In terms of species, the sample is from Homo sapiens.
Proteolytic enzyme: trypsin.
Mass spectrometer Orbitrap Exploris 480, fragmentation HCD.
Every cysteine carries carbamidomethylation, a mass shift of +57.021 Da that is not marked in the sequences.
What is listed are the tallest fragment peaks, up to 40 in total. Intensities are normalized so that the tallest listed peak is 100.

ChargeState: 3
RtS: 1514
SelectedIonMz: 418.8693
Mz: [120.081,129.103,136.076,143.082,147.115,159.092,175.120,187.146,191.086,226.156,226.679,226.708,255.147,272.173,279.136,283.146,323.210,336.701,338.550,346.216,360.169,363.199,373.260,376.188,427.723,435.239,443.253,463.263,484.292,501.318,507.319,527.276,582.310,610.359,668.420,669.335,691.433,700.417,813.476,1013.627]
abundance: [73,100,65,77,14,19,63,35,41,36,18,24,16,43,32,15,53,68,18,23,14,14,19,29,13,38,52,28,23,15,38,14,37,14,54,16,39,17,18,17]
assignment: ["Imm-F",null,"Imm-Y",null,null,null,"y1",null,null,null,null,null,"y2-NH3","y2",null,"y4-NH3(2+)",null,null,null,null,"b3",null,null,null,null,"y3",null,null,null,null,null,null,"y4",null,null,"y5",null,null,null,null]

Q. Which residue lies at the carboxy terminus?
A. Arginine (R)

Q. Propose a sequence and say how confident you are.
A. CKAEPSFYPR
Confidence: 99%
Other contenders: -

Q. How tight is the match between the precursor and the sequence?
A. The theoretical m/z is 418.8694, which gives an error of -0.2 ppm.

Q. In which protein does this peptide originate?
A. Nucleolar protein 11 (NOL11, Q9H8H0), residues 444 to 453.